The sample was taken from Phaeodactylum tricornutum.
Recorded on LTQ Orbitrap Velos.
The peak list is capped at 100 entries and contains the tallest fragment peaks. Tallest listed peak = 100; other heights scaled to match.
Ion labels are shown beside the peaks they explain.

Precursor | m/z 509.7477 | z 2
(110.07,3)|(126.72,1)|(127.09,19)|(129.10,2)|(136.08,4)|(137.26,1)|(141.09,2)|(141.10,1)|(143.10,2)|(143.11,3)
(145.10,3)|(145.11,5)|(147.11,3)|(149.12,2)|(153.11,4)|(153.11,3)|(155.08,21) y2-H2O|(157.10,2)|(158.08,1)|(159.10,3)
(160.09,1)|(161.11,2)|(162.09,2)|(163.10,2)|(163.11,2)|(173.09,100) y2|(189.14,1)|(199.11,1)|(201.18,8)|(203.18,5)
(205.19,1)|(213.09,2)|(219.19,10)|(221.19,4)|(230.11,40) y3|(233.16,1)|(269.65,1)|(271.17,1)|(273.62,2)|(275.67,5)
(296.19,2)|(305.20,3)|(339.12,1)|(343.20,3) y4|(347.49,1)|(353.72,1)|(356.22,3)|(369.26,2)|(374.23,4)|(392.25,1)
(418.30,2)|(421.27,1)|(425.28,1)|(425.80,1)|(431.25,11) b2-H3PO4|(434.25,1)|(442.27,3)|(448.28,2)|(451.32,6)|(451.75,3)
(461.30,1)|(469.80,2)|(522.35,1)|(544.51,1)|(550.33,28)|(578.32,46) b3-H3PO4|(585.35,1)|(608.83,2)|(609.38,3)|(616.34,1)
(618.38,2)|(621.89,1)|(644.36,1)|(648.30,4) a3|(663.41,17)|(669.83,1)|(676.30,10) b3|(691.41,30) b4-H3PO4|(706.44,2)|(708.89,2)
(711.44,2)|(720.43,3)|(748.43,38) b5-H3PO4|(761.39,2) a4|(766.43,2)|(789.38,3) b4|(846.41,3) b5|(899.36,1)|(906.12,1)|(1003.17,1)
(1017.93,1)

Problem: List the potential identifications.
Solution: (itraq8)-S(ph)GFLGPG (confidence 0.99)

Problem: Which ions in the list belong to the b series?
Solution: b3, b4 and b5.